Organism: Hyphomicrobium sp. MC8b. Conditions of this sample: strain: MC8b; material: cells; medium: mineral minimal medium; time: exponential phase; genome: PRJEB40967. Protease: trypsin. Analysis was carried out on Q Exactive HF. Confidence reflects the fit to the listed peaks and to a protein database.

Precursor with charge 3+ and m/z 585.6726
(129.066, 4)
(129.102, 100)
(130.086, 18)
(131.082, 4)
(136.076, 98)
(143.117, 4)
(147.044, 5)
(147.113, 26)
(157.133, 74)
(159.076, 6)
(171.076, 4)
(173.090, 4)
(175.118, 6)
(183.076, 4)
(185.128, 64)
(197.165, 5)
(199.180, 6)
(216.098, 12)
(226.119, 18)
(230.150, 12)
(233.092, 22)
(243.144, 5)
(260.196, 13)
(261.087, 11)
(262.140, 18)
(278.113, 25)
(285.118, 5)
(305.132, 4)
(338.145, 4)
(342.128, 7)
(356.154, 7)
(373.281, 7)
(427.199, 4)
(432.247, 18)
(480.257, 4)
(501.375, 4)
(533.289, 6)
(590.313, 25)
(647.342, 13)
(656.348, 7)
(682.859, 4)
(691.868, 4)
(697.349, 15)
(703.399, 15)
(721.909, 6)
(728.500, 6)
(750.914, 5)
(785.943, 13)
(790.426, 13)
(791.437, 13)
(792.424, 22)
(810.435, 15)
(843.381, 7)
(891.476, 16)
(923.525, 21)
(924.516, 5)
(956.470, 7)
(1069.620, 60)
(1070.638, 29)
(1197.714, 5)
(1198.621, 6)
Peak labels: 147.113 = y1 +K, 260.196 = y2 +I, 373.281 = y3 +L, 501.375 = y4 +K, 728.500 = y6 +IN, 1069.620 = y9 +PED, 1197.714 = y10 +K, 721.909 = y13²⁺ +SGT, 785.943 = y15²⁺ +AG, 185.128 = b2 +IA, 691.868 = b14²⁺, 129.102 = y1-H2O, 130.086 = y1-NH3, 682.859 = b14-H2O²⁺, 157.133 = a2, 216.098 = int AGS, 342.128 = int PED, 697.349 = int PEDINK
Ranked matches: {"IAAGSGTKPEDINKLIK": 0.99}
Modified residues: none
Formula: C77H135N21O25
Precursor error: +1.2 ppm
Intensity explained: 45%
Bonds covered: 9 of 16
Precursor neutral mass: 1753.996 Da